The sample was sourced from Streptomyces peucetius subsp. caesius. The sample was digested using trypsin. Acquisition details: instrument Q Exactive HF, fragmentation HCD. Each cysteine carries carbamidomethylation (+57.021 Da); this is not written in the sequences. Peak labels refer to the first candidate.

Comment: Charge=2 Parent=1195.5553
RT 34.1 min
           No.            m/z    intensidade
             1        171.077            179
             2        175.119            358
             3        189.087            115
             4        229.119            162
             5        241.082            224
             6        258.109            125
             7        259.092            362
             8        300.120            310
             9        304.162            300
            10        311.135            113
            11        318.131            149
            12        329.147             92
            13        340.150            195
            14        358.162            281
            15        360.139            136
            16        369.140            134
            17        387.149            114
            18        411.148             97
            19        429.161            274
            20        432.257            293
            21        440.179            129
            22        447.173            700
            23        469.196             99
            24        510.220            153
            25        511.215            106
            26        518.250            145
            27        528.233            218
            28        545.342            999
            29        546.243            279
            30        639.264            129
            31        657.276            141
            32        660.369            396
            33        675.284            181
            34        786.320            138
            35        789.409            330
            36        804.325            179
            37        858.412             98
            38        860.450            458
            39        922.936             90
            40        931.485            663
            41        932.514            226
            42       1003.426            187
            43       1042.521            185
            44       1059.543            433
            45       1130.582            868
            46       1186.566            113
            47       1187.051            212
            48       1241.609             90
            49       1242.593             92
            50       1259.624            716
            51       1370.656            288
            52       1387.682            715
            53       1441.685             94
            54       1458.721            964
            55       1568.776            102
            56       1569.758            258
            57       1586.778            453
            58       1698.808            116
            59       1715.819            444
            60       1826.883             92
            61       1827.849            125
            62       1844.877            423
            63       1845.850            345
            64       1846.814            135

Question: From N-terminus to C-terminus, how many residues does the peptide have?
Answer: 21 residues.

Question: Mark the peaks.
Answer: 175.119 is y1; 304.162 is y2; 432.257 is y3; 545.342 is y4; 660.369 is y5; 789.409 is y6; 860.450 is y7; 931.485 is y8; 1059.543 is y9; 1130.582 is y10; 1259.624 is y11; 1387.682 is y12; 1458.721 is y13; 1586.778 is y14; 1715.819 is y15; 858.412 is y15++; 1844.877 is y16; 922.936 is y16++; 189.087 is b2; 318.131 is b3; 447.173 is b4; 546.243 is b5; 675.284 is b6; 804.325 is b7; 1003.426 is b9; 1042.521 is y9-NH3; 1241.609 is y11-H2O; 1242.593 is y11-NH3; 1370.656 is y12-NH3; 1441.685 is y13-NH3; 1568.776 is y14-H2O; 1569.758 is y14-NH3; 1698.808 is y15-NH3; 1827.849 is y16-NH3; 171.077 is b2-H2O; 300.120 is b3-H2O; 429.161 is b4-H2O; 528.233 is b5-H2O; 657.276 is b6-H2O; 786.320 is b7-H2O; 229.119 is EV internal; 241.082 is EE-H2O internal; 258.109 is EQ internal; 259.092 is EE internal; 311.135 is EQA-H2O internal; 329.147 is EQA internal; 340.150 is EEV-H2O internal; 358.162 is EEV internal; 360.139 is TEE internal; 369.140 is EEQ-H2O internal; 387.149 is EEQ internal

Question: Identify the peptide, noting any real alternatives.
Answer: STEEVEEQAQEAQAAEDLKER (0.99)